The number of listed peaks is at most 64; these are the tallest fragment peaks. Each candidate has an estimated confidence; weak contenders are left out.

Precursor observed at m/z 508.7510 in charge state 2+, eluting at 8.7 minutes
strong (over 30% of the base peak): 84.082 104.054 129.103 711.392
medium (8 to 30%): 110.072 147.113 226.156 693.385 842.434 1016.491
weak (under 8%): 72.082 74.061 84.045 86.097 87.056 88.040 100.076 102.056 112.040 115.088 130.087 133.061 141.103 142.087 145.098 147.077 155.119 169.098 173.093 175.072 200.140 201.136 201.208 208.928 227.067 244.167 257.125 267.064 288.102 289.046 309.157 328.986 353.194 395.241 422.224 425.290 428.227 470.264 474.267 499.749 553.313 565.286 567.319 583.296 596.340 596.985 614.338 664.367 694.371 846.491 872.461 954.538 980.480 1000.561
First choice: SSMPSSRHK (prob. 99%)
PTMs: none
Mass error: +0.5 ppm
Share of listed intensity explained: 71%
Protein match: AF4/FMR2 family member 4 (AFF4, Q9UHB7)
Organism: Homo sapiens
Measured neutral mass: 1015.487 Da
Peaks accounted for:
ion	m/z
y1 +K	147.113
y5	614.338
y6 +P	711.392
y7 +M	842.434
b2 +SS	175.072
y1-H2O	129.103
y1-NH3	130.087
y6-H2O	693.385
y6-NH3	694.371
b3-H2O	288.102
a2	147.077
p-H2O++	499.749
p	1016.491
internal PSSR	428.227
internal PSSRH	565.286
immonium K-NH3	84.082
immonium M	104.054
immonium H	110.072

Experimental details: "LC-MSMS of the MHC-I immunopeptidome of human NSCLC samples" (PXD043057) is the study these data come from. Derived from Homo sapiens. Sample details: material: lung tumor tissue; clinical group: non-small cell lung carcinoma; extract: MHC class I immunoprecipitation (W6/32), eluted peptides. Enzyme field: none; sample not digested. Mass spectrometer used: orbitrap.